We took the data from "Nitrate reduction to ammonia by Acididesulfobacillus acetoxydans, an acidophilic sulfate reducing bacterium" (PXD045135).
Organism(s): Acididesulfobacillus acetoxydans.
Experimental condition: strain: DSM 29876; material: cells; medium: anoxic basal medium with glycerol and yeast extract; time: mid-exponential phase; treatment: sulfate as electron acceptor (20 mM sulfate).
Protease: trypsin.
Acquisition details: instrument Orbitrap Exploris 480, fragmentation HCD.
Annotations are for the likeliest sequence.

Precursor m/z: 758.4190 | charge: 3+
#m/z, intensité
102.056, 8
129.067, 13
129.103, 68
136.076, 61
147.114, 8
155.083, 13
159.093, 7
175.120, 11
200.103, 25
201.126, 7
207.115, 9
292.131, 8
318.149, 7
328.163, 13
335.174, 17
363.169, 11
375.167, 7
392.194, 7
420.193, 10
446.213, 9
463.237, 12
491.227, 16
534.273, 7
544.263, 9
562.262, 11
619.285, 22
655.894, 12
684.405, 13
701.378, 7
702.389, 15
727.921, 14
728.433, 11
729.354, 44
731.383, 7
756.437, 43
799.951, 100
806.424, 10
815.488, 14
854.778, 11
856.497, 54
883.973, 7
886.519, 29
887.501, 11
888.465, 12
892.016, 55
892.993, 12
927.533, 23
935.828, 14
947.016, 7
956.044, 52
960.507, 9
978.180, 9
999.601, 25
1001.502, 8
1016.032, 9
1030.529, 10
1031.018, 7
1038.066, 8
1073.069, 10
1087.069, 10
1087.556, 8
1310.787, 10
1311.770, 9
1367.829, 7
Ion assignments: 147.114 y1; 702.389 y7; 815.488 y8; 886.519 y9; 999.601 y10; 1310.787 y13; 655.894 y13^2; 1367.829 y14; 684.405 y14^2; 727.921 y15^2; 756.437 y16^2; 799.951 y17^2; 856.497 y18^2; 892.016 y19^2; 927.533 y20^2; 956.044 y21^2; 129.067 b2; 200.103 b3; 363.169 b4; 420.193 b5; 491.227 b6; 562.262 b7; 129.103 y1-18; 201.126 y2-17; 544.263 b7-18; 335.174 a4; 392.194 a5; 534.273 a7; 155.083 internal-GP; 292.131 internal-GAY; 136.076 Y immonium
Proposed sequence: AGAYGAALSGSGPTLLALADRAAAK, 99%
Modified residues: none
Monoisotopic mass: 2272.2175 Da
Explained intensity: 68%
Backbone bonds with an ion: 16 of 24
Source protein: Homoserine kinase (thrB, A0A8S0X5H8)
Location: 242-266